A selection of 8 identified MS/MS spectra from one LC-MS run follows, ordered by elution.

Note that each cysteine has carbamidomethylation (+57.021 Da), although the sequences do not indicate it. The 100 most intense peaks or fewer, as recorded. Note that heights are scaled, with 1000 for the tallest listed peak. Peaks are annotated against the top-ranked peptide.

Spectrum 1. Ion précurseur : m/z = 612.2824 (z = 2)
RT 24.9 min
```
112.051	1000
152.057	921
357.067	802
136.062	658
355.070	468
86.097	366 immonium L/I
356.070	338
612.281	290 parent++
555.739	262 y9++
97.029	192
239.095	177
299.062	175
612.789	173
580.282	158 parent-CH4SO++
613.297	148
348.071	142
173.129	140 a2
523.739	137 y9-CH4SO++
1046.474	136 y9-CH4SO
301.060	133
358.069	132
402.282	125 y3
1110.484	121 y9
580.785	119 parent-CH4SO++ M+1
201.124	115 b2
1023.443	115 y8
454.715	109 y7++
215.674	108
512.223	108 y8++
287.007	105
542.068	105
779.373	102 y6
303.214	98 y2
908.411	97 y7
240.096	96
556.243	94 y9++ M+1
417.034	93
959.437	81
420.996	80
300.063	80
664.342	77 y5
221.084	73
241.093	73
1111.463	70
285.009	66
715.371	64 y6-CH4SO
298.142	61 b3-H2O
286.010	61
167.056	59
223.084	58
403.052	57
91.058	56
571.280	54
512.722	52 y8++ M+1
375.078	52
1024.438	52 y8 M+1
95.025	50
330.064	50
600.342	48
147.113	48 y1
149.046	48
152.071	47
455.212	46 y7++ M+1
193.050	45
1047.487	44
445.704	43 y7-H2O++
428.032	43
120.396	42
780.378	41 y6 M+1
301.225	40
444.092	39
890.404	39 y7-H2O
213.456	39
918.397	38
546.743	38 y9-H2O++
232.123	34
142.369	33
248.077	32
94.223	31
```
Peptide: LSDEDM[+15.9949]DVRK 99%
Chemical formula: C48H82N14O21S
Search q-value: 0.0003
Protein's organism: Segatella baroniae

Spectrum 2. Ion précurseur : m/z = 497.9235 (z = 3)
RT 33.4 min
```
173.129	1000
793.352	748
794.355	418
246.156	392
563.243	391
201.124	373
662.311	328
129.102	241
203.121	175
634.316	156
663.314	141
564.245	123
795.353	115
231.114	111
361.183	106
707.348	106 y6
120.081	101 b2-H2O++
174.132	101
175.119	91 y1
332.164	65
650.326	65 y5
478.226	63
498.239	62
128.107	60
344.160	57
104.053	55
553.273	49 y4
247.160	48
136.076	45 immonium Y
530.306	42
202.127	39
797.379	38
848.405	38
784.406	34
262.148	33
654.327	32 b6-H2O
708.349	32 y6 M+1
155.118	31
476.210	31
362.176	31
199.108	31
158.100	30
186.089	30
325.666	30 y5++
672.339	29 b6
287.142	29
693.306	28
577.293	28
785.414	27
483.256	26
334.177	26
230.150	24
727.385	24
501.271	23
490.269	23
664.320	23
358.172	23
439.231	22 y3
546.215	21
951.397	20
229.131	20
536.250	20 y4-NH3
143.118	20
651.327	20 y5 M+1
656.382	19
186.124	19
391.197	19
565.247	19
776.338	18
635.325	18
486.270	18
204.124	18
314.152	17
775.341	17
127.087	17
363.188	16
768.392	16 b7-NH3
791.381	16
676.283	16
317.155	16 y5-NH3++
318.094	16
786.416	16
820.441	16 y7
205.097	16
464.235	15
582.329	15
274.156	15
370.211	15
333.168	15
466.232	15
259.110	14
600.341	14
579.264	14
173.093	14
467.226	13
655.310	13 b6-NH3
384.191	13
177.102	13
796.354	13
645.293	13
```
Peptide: KQEQGTIGPNTYR 90%
Chemical formula: C63H102N20O22
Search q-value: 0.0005
Protein's organism: Segatella baroniae
Probably mixed in: TVMVSDDAR, 2+, precursor 497.24. Ions: b2 201.12, y2 246.16, b3 332.16, y3 361.18, y4 476.21, y5 563.24, y6 662.31, y7 793.35

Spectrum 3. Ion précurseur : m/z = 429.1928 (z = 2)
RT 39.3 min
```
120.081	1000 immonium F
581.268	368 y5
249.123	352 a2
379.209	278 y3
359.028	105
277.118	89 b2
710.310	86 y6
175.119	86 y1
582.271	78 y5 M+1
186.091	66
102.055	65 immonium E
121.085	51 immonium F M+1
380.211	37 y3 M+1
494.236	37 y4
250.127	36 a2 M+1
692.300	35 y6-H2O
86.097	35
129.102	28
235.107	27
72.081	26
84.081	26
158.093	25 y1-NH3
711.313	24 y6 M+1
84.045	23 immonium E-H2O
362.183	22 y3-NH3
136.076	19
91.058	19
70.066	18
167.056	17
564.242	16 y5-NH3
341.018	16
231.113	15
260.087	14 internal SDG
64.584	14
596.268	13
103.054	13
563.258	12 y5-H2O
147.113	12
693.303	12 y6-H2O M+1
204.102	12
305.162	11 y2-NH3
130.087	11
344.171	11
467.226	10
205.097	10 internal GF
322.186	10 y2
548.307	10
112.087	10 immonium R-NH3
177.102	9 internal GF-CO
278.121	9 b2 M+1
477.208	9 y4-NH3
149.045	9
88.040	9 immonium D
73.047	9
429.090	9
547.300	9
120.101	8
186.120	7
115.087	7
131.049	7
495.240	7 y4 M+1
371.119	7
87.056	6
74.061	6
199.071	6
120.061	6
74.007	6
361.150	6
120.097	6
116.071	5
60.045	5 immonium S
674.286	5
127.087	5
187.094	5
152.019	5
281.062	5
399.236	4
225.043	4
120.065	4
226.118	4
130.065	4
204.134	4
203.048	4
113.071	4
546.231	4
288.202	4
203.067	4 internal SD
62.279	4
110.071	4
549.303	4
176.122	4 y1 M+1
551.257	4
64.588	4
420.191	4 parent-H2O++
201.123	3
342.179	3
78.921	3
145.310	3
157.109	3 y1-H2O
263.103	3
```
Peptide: FESDGFR 99%
Chemical formula: C38H52N10O13
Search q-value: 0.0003
Protein's organism: Segatella baroniae

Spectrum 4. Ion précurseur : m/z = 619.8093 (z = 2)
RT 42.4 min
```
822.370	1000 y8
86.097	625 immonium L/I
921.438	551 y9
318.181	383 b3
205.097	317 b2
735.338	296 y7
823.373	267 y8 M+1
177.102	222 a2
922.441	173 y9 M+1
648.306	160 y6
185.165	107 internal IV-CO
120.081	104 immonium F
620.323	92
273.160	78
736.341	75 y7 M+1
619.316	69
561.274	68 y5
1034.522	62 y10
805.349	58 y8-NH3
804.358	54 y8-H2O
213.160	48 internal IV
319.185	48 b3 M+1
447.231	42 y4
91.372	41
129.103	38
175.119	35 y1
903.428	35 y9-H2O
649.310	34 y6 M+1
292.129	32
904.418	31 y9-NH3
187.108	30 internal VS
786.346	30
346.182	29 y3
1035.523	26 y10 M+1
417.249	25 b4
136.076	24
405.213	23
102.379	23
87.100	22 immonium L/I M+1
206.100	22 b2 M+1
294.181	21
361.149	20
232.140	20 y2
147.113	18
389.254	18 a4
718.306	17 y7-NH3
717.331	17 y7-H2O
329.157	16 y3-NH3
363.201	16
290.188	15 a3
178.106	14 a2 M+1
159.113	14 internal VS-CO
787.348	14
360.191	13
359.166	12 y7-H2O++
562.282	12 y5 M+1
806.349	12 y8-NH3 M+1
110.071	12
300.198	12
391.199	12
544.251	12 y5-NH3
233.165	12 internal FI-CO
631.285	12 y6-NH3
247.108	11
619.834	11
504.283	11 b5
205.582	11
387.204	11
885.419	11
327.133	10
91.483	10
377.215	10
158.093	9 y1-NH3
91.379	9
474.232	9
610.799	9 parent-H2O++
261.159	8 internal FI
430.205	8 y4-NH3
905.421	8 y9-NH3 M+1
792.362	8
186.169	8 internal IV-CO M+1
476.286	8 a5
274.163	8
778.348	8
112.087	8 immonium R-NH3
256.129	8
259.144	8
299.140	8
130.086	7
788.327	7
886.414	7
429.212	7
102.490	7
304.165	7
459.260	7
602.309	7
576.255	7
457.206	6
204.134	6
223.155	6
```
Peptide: GFIVSSSNTNGR 99%
Chemical formula: C51H83N17O19
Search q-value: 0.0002
Protein's organism: Segatella baroniae

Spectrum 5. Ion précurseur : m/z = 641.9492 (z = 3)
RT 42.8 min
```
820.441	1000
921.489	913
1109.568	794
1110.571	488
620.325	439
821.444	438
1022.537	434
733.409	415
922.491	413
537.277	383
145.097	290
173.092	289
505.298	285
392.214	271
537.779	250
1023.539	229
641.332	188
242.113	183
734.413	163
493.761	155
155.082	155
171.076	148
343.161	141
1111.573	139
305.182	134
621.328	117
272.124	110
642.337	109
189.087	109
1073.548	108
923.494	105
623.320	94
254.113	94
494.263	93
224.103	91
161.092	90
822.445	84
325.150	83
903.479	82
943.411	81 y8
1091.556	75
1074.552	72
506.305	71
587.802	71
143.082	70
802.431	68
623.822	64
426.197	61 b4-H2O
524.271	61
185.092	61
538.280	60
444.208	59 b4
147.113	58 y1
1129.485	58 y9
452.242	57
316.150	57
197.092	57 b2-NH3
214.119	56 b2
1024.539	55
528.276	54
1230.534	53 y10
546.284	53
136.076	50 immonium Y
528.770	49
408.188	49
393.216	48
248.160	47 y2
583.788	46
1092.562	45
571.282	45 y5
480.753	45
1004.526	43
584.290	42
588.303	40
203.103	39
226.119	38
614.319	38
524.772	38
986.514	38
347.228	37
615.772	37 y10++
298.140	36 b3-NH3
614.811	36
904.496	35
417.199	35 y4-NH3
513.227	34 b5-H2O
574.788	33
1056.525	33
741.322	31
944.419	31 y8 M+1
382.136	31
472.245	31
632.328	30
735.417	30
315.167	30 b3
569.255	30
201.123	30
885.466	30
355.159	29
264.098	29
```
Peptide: VNTESYTWDQEHDATK 90%
Chemical formula: C82H118N22O32
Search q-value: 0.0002
Protein's organism: Segatella baroniae
Probably mixed in: ATSTTSLDLSGTK, 2+, precursor 641.33. Ions: b2 173.09, y3 305.18, y4 392.21, y5 505.30, y6 620.33, y7 733.41, y8 820.44, y9 921.49, y10 1022.54, y11 1109.57

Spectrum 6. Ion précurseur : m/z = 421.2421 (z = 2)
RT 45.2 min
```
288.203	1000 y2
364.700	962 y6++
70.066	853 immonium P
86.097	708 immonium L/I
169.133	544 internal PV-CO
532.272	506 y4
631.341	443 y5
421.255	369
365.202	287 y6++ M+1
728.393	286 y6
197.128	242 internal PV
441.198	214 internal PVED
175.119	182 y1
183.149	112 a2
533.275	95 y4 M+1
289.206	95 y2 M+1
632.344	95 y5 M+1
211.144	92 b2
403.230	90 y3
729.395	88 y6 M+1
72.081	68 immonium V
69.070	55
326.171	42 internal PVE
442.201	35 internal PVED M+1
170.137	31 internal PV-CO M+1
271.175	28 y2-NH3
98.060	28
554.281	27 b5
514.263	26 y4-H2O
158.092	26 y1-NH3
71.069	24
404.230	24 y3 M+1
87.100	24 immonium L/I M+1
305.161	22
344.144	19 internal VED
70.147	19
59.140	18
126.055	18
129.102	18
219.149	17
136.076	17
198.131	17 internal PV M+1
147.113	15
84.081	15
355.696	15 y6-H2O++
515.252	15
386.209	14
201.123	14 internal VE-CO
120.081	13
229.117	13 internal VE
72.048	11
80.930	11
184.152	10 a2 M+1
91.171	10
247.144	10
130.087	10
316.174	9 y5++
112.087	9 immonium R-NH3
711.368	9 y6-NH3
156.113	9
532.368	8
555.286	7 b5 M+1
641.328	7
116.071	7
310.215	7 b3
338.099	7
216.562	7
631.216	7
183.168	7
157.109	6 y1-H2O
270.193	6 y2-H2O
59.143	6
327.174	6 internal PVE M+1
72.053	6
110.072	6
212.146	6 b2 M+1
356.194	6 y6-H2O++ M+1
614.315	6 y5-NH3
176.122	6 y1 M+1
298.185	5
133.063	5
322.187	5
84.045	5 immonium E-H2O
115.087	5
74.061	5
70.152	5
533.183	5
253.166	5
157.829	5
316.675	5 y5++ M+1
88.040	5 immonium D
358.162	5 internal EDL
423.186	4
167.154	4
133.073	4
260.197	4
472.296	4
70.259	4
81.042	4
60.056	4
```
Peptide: IPVEDLR 99%
Chemical formula: C37H64N10O12
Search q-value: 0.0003
Protein's organism: Segatella baroniae

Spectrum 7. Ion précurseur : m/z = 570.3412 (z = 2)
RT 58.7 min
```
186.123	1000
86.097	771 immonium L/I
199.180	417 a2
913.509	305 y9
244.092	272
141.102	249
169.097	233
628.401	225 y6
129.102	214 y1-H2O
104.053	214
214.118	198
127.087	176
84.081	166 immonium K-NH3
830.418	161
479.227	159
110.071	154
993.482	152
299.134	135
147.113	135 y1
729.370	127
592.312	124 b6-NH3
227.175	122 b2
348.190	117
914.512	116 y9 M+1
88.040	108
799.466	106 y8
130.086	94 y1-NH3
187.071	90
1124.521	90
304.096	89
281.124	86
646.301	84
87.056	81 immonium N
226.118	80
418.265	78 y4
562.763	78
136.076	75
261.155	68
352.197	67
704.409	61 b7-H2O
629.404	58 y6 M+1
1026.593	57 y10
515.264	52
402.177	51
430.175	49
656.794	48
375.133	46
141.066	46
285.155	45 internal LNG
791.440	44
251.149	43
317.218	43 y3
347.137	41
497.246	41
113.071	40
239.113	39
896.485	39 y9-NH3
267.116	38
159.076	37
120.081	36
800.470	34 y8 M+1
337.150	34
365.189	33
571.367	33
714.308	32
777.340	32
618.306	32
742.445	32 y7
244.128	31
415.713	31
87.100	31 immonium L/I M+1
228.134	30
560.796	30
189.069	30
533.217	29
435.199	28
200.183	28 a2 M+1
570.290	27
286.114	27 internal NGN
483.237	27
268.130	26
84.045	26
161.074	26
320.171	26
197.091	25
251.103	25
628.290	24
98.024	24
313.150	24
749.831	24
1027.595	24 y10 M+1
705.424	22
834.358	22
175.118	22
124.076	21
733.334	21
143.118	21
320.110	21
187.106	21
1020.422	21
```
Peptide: ILNGNPLTGIK 99%
Chemical formula: C51H90N14O15
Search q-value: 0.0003
Protein's organism: Segatella baroniae

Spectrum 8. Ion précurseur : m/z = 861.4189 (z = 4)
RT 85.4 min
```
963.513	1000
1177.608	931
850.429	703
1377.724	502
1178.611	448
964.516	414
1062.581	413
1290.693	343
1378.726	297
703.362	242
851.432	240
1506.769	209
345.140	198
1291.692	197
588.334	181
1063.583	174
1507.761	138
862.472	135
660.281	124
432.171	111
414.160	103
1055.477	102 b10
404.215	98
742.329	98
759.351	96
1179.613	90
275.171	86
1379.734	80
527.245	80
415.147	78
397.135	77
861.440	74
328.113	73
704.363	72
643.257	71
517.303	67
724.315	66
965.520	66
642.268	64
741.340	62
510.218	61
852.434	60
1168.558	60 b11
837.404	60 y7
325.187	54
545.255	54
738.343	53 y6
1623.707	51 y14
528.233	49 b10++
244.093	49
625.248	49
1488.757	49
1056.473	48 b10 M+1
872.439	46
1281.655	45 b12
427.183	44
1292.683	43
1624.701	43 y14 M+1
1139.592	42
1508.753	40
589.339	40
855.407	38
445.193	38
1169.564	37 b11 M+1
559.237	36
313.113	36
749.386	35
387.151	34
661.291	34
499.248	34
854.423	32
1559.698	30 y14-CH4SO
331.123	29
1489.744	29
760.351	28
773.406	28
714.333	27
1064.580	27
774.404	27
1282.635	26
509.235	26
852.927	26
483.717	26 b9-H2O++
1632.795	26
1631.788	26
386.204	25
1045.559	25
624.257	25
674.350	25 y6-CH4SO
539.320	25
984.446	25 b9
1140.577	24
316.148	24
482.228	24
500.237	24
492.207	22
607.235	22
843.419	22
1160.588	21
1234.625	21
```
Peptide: LHPDYEASAAIIPNLLTPEEMDNAVTM[+15.9949]LSDR 90%
Chemical formula: C148H236N38O52S2
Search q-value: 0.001
Protein's organism: Segatella baroniae
Probably mixed in: TNESLDVLFDALEGAK, 2+, precursor 861.43. Ions: y3 275.17, b3 345.14, y4 404.22, b4 432.17, b5 545.26, y6 588.33, b6 660.28, y7 703.36, b7 759.35, y8 850.43, b8 872.44, y9 963.51, y10 1062.58, y11 1177.61, y12 1290.69, y13 1377.72, y14 1506.77

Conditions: Sample: Segatella baroniae B14. Prevotella bryantii B14 was grown anaerobically with or without monensin (ethanol vehicle control) and sampled over 72 h for label-free proteomics. The design compares monensin-treated and control cultures across time points, with triplicate cultures. Sample details: strain: B14; material: cells; medium: M2-B. Digestion protease: trypsin. The instrument in this experiment was Q Exactive HF; ions were fragmented by HCD.